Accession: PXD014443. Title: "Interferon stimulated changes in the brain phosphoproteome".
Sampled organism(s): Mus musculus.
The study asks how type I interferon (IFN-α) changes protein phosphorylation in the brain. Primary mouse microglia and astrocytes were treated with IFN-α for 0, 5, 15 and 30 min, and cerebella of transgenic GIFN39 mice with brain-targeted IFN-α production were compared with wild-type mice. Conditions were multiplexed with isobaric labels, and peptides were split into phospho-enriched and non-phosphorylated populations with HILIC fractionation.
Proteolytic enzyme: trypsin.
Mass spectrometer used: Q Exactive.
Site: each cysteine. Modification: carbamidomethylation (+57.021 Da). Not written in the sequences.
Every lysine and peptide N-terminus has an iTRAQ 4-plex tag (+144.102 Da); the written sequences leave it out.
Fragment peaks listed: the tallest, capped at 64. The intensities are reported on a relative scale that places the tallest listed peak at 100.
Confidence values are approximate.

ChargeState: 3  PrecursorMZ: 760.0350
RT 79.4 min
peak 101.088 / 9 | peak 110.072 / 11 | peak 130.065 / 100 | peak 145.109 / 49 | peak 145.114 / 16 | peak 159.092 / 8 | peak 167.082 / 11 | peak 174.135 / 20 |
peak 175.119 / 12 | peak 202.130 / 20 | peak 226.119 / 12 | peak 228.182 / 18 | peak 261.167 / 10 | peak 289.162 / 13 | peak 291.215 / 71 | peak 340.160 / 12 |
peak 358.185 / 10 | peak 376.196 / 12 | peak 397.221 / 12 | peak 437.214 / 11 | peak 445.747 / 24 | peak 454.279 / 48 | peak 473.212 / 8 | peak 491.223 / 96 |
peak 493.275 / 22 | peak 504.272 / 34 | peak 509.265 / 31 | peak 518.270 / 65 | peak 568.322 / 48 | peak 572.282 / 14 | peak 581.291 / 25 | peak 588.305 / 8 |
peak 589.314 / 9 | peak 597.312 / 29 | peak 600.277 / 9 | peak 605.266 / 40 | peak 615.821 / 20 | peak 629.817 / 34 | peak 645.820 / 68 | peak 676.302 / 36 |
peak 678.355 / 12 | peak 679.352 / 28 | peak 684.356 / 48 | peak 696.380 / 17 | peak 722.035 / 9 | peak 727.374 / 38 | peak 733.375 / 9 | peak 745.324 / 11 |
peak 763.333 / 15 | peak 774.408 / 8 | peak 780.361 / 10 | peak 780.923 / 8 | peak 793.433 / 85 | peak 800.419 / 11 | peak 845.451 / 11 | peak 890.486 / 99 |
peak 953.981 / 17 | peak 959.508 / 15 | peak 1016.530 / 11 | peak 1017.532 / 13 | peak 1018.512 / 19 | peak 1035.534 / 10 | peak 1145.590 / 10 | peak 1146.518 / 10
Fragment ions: y1 291.215, y2 454.279, y3 568.322, y4 696.380, y5 793.433, y5^2+ 397.221, y6 890.486, y6^2+ 445.747, b1 202.130, b2 289.162, b3 376.196, b4 491.223, b5 605.266, b6 676.302, b7 763.333, b8 1035.534, b8^2+ 518.270, y4-NH3 679.352, y7-H3PO4 959.508, y8-H3PO4 1145.590, y12-H3PO4^2+ 845.451, b3-H2O 358.185, b4-H2O 473.212, b7-H2O 745.324, b8-NH3 1018.512, b8-H2O^2+ 509.265, b10-H3PO4^2+ 645.820, a1 174.135, a2 261.167, precursor-H3PO4^3+ 727.374, int PQ 226.119, int PQN 340.160, int PPQN 437.214, int PPQNY 600.277, imm(W) 159.092, tag ion 145.109
Shortlist:
  GSSDNASKWS(+79.97)PPQNYK (prob. 0.99)
Modified residues: phosphorylation on S10
Calculated monoisotopic mass: 2277.0792 Da
Error: +1.7 ppm
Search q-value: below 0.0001
Protein match: Abscission/NoCut checkpoint regulator (Zfyve19, Q9DAZ9)
Residues the ladder does not order: W9-S10